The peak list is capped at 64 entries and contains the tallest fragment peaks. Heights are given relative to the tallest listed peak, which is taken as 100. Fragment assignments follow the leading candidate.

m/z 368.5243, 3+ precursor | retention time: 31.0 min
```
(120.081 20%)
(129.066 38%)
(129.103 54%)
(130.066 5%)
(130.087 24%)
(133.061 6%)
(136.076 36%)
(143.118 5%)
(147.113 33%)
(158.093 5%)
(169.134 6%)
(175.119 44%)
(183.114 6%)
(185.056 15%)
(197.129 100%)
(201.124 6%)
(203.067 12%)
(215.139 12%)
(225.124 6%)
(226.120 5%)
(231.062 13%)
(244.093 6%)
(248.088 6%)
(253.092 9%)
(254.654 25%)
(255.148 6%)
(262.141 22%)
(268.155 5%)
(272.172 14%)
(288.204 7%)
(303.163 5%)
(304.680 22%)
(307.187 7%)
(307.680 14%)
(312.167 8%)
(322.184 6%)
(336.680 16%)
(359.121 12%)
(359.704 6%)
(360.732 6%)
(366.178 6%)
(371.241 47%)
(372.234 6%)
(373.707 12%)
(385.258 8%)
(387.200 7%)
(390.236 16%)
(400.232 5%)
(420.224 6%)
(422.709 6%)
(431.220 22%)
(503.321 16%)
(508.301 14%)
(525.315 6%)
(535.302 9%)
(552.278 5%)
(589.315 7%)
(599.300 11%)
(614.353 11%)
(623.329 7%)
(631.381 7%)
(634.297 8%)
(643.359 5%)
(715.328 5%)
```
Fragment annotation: 147.113 = y1 +K, 262.141 = y2 +D, 390.236 = y3 +K, 503.321 = y4 +I, 631.381 = y5 +Q, 373.707 = y6^2+ +D, 431.220 = y7^2+ +D, 129.103 = y1-H2O, 130.087 = y1-NH3, 614.353 = y5-NH3, 307.187 = y5-H2O^2+, 307.680 = y5-NH3^2+, 422.709 = y7-NH3^2+, 225.124 = b2-H2O, 215.139 = a2, 359.121 = int(DDQ)
Putative peptide: EIDDQIKDK (prob. 0.99)
Modifications: none
Elemental formula: C46H78N12O19
Precursor error: +0.4 ppm
Share of listed intensity explained: 30%
Backbone bonds with an ion: 7 of 8
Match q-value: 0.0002
Precursor neutral mass: 1102.551 Da

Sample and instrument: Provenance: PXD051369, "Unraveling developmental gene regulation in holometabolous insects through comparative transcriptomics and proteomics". The sample was prepared from Bombyx mori. Sample details: material: whole animal; time: pupa, day 3 post-pupation; stage: pupa. Digestion was done with trypsin. Tandem mass spectra were obtained on Orbitrap Exploris 480 by means of HCD fragmentation.